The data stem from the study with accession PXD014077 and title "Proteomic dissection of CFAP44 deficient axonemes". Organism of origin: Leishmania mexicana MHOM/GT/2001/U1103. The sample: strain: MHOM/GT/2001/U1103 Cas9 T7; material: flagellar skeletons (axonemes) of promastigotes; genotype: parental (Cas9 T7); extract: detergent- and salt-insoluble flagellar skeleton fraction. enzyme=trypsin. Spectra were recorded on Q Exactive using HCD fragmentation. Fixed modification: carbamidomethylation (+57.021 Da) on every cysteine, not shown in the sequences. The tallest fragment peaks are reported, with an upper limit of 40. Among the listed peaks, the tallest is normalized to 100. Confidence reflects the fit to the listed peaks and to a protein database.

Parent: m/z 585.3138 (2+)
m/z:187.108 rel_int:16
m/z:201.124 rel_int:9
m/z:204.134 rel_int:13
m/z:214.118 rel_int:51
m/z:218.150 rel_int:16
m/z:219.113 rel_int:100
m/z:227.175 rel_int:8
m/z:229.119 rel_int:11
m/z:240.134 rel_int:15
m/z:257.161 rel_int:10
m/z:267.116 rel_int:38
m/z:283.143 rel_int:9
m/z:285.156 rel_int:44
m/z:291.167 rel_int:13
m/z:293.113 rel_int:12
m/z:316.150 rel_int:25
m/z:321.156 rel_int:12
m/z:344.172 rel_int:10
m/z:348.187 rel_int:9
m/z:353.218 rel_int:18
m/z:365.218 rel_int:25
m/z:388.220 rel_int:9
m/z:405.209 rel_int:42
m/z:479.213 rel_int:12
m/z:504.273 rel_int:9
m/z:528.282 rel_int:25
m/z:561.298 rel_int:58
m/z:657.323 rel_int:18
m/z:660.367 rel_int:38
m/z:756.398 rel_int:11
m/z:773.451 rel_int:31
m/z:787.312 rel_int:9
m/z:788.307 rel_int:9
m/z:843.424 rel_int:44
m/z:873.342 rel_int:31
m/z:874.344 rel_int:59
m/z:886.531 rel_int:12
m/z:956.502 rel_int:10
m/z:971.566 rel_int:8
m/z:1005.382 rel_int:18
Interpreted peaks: y2-NH3 (201.124), b3 (214.118), y2 (218.150), int. SVE (316.150), y3 (365.218), int. SVEY (479.213), y4 (528.282), y5 (657.323), y6 (756.398), y7 (843.424), y8 (956.502)
Candidate: AAALSVEYFAK [0.99]
PTMs: none
Chemical formula: C55H84N12O16
Monoisotopic mass: 1168.6128 Da
Precursor mass error: +0.2 ppm
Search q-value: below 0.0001
From protein: Calponin-homology (CH) domain-containing protein (LMXM_19_0560, E9AS07)
Protein's organism: Leishmania mexicana
Observed mass: 1168.613 Da
Order taken from the database: A10-K11